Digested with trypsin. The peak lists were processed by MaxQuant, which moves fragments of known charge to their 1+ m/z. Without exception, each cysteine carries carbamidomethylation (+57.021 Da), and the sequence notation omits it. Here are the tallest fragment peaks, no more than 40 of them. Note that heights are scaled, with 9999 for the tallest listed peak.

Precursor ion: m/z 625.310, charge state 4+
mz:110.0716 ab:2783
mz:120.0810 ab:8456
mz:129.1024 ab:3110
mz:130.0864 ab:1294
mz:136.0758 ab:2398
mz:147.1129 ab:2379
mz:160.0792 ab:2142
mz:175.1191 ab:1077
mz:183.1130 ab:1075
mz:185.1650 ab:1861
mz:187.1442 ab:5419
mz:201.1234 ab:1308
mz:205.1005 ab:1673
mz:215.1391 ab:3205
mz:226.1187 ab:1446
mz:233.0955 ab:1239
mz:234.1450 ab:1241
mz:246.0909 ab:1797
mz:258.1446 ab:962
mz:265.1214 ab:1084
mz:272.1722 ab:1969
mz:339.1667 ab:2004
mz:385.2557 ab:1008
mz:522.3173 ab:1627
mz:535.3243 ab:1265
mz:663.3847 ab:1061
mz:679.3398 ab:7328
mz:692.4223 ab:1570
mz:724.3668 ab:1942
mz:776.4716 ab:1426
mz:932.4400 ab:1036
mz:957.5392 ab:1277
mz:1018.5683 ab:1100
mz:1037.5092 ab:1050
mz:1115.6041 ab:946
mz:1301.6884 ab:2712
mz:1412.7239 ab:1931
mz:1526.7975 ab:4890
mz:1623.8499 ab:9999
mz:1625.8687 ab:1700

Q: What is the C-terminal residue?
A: Arginine, i.e. R.

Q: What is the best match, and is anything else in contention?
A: EVQCCVVPPQWGTHQAVHLPR
Confidence in the match: high, 99%
Alternative assignments: none in contention

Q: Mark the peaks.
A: 175.12 = y1 | 272.17 = y2 | 385.26 = y3 | 522.32 = y4 | 692.42 = y6 | 957.54 = y8 | 1115.60 = y10 | 1301.69 = y11 | 1526.80 = y13 | 1623.85 = y14 | 1412.72 = y12-NH3 | 339.17 = b3-H2O | 201.12 = a2 | 110.07 = H immonium

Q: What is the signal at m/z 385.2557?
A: The peak at m/z 385.2557 is assigned to y3, which represents the last 3 residues (LPR), charge 1+.

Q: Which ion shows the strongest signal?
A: The signal at m/z 1623.8499 is annotated y14: the last 14 residues (PPQWGTHQAVHLPR), charge 1+.